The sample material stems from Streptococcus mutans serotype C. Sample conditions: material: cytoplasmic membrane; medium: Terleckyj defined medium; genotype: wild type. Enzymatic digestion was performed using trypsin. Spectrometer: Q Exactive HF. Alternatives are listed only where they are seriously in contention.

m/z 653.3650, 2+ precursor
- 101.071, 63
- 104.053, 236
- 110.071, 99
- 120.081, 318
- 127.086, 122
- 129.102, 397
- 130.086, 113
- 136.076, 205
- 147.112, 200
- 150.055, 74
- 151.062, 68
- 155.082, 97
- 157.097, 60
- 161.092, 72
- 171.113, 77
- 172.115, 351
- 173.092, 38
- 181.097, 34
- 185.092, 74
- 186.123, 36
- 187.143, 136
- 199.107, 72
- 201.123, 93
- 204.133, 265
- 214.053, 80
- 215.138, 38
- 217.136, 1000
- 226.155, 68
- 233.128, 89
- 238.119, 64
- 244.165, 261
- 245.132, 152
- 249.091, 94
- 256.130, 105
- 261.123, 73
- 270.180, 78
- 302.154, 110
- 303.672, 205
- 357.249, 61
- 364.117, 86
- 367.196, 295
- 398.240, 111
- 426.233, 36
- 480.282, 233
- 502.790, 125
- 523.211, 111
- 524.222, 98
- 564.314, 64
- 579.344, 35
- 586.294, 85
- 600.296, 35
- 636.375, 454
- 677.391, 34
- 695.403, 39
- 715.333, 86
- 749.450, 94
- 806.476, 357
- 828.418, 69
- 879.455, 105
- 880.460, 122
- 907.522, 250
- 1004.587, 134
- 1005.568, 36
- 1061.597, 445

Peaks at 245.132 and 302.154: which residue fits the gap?
The interval measures 57.022 and matches glycine (G), residue mass 57.021.

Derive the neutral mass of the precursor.
1304.715 Da, from (m/z − 1.00728) × 2.

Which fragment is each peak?
147.112 y1; 204.133 y2; 367.196 y3; 480.282 y4; 579.344 y5; 636.375 y6; 749.450 y7; 806.476 y8; 907.522 y9; 1004.587 y10; 502.790 y10 2+; 1061.597 y11; 245.132 b2; 302.154 b3; 129.102 y1-H2O; 130.086 y1-NH3; 186.123 y2-H2O; 217.136 a2; 127.086 internal GP-CO; 155.082 internal GP; 157.097 internal GV; 171.113 internal LG; 181.097 internal PT-H2O; 199.107 internal PT; 238.119 internal GPT-H2O; 256.130 internal GPT; 270.180 internal IGV; 426.233 internal PTGIG; 104.053 M immonium; 136.076 Y immonium

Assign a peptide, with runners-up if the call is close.
- MLGPTGIGVLYGK, 99%

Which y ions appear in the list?
y1, y2, y3, y4, y5, y6, y7, y8, y9, y10 and y11.

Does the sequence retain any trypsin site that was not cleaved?
No, none.

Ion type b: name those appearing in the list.
b2 and b3.